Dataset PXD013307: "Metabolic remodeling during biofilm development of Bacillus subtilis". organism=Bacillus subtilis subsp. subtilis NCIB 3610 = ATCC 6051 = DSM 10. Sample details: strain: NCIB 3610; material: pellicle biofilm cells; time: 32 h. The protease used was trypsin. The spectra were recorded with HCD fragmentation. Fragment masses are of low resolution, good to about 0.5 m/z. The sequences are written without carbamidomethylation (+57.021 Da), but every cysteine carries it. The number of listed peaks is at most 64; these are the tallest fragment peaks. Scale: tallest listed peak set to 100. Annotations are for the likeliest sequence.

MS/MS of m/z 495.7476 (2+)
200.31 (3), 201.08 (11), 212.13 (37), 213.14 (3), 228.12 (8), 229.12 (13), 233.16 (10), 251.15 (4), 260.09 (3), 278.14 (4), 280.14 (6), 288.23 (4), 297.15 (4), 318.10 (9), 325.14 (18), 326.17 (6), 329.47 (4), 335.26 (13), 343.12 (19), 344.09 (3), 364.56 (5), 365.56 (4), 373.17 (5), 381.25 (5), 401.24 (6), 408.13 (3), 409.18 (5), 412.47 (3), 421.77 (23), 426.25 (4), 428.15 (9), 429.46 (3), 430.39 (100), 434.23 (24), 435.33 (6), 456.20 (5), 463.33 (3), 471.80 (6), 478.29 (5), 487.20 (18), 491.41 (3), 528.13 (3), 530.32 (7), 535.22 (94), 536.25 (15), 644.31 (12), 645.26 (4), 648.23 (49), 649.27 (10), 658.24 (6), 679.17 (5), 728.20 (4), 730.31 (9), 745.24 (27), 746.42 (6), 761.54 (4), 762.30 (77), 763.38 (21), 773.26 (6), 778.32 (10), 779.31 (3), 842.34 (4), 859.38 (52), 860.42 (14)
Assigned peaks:
* 335.26 = y2
* 434.23 = y3
* 535.22 = y4
* 648.23 = y5
* 762.30 = y6
* 859.38 = y7
* 430.39 = y7^2
* 229.12 = b2
* 343.12 = b3
* 456.20 = b4
* 318.10 = y2-NH3
* 745.24 = y6-NH3
* 842.34 = y7-NH3
* 325.14 = b3-H2O
* 201.08 = a2
* 435.33 = y3 isotope
* 536.25 = y4 isotope
* 649.27 = y5 isotope
* 746.42 = y6-NH3 isotope
* 763.38 = y6 isotope
* 860.42 = y7 isotope
Candidate: MPNITVCR
Estimated confidence: 0.99
Modifications: only the fixed ones | Calculated monoisotopic mass: 989.4787 Da | Precursor error: +2.0 ppm | Bonds covered: 6 of 7 | Protein's organism: Bacillus subtilis | Residues the ladder does not order: C7-R8